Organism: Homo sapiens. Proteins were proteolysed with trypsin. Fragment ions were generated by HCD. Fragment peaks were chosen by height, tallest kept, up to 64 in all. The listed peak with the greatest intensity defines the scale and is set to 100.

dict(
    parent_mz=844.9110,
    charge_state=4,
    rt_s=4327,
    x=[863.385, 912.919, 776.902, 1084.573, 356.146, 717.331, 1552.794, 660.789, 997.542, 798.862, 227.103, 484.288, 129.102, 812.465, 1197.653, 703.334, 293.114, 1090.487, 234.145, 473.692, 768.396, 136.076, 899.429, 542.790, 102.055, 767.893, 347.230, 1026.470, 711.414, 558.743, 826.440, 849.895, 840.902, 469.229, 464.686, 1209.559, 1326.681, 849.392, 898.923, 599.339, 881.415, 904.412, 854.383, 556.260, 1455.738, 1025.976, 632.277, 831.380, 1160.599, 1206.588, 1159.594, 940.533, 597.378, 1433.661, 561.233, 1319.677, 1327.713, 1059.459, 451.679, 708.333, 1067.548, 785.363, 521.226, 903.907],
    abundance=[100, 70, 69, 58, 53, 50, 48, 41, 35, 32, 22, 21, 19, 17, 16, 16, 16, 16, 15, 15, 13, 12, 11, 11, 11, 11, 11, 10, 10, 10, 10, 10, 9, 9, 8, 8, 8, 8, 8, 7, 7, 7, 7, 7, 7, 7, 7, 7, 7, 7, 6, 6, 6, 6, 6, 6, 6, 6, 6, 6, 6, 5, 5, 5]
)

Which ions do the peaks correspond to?
y2 +SK = 234.145, y3 +L = 347.230, y4 +H = 484.288, y5 +I = 597.378, y6 +N = 711.414, y7 +T = 812.465, y9 +GQ = 997.542, y10 +S = 1084.573, y10++ = 542.790, y11 +L = 1197.653, y11++ = 599.339, y13 +EE = 1455.738, y14 +P = 1552.794, y14++ = 776.902, y15++ +V = 826.440, y21++ = 1159.594, b5 = 561.233, b8++ +M(ox)HT = 473.692, b9 +I = 1059.459, b10++ +G = 558.743, b11++ +F = 632.277, b12++ +G = 660.789, b13 +I = 1433.661, b13++ = 717.331, b14++ +Y = 798.862, b15++ +E = 863.385, b16++ +V = 912.919, b18++ +PE = 1025.976, b19++ +E = 1090.487, y1-H2O = 129.102, y10-NH3 = 1067.548, y14-H2O++ = 767.893, y14-NH3++ = 768.396, b8-H2O++ = 464.686, b9-H2O++ = 521.226, b13-H2O++ = 708.333, b15-H2O++ = 854.383, b16-H2O++ = 903.907, b16-NH3++ = 904.412, int. PE = 227.103, int. YE = 293.114, int. PEE = 356.146, int. PEEL = 469.229, int. PEELS = 556.260, immonium E = 102.055, immonium Y = 136.076, b18++ isotope = 1026.470

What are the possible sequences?
1) KMGEDM(ox)HTIGFGIYEVPEELSGQTNIHLSK, probability 85%
2) KM(ox)GEDMHTIGFGIYEVPEELSGQTNIHLSK, probability 15%

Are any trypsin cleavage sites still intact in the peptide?
1 skipped, after K1.

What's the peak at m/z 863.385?
The identity of the m/z 863.385 peak is b15++: the first 15 residues (KMGEDMHTIGFGIYE), charge 2+.